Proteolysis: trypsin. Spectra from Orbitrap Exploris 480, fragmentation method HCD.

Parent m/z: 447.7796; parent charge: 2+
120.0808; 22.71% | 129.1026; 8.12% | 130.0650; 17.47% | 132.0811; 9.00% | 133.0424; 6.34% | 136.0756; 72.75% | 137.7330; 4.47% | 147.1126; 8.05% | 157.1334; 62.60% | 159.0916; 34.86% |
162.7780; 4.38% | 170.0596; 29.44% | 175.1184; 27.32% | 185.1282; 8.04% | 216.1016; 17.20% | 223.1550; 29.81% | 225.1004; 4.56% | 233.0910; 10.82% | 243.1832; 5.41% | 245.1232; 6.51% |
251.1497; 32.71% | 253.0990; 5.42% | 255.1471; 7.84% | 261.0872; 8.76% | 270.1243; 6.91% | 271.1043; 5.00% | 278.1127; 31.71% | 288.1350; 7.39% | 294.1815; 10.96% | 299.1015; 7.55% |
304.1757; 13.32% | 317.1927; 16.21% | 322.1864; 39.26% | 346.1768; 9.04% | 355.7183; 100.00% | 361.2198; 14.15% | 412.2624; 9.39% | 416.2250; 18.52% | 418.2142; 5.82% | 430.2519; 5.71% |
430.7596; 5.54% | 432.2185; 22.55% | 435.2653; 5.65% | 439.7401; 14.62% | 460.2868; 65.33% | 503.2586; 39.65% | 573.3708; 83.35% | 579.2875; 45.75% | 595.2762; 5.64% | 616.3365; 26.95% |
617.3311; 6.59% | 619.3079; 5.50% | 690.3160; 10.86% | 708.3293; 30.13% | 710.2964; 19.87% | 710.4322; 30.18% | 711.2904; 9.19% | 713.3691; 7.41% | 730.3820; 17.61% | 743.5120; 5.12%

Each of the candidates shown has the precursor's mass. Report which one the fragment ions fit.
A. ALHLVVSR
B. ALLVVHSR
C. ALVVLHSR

(A)
The number of matched b and y ions is 9 for A, 5 for B and 5 for C.

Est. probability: 0.99
Fragment matches: 175.1184 is y(1) | 361.2198 is y(3) | 460.2868 is y(4) | 573.3708 is y(5) | 710.4322 is y(6) | 355.7183 is y(6)++ | 412.2624 is y(7)++ | 185.1282 is b(2) | 322.1864 is b(3) | 245.1232 is y(2)-NH3 | 304.1757 is b(3)-H2O | 157.1334 is a(2)